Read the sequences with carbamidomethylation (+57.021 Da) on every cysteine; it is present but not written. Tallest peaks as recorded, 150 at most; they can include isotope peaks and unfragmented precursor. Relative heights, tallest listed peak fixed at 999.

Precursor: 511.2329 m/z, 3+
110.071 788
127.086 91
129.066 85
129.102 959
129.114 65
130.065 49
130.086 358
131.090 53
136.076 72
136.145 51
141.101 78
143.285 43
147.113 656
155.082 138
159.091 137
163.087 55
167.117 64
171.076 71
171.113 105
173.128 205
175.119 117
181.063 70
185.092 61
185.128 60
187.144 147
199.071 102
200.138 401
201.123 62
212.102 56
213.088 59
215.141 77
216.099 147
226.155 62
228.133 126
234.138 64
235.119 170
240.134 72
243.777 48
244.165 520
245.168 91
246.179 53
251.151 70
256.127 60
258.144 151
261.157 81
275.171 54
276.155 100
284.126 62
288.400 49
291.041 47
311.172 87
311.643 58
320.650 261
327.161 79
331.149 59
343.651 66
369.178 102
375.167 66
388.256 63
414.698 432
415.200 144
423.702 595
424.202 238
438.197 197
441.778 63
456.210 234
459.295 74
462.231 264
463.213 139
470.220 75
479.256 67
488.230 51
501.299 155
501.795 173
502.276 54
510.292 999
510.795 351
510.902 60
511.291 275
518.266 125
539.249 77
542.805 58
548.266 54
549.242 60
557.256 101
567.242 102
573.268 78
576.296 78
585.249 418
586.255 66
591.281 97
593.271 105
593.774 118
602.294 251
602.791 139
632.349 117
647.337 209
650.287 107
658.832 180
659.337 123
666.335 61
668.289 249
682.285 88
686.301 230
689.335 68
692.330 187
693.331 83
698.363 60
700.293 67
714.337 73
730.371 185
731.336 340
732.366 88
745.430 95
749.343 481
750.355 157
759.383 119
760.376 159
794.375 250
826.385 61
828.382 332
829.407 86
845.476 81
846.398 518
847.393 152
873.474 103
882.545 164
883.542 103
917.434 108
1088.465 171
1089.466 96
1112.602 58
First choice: (pyro)-ESKEETPGTEWEK, probability 70%
Identified fragments: 147.113 = y1; 276.155 = y2; 462.231 = y3; 591.281 = y4; 692.330 = y5; 749.343 = y6; 846.398 = y7; 423.702 = y7++; 199.071 = b2; 327.161 = b3; 456.210 = b4; 585.249 = b5; 686.301 = b6; 343.651 = b6++; 129.102 = y1-H2O; 130.086 = y1-NH3; 258.144 = y2-H2O; 130.065 = y2-NH3++; 573.268 = y4-H2O; 731.336 = y6-H2O; 828.382 = y7-H2O; 414.698 = y7-H2O++; 181.063 = b2-H2O; 155.082 = b3-H2O++; 438.197 = b4-H2O; 567.242 = b5-H2O; 284.126 = b5-H2O++; 668.289 = b6-H2O; 171.076 = a2; 557.256 = a5; 256.127 = int TPG; 700.293 = int PGTEWE; 159.091 = immonium W; 131.090 = y1-NH3 isotope; 415.200 = y7-H2O++ isotope; 424.202 = y7++ isotope; 586.255 = b5 isotope; 693.331 = y5 isotope

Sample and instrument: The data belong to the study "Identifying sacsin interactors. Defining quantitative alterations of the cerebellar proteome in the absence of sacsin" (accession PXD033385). Species in the dataset: Homo sapiens and Mus musculus. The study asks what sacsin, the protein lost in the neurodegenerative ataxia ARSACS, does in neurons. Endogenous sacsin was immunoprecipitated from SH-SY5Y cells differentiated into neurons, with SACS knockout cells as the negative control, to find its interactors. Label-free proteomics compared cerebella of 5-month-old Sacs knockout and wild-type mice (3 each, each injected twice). Sample conditions: strain: C57BL/6; material: cerebellum; genotype: wild type; extract: whole tissue lysate (8 M urea); method: Orbitrap Exploris 480. The enzyme used for digestion was trypsin. Precursor fragmentation: HCD.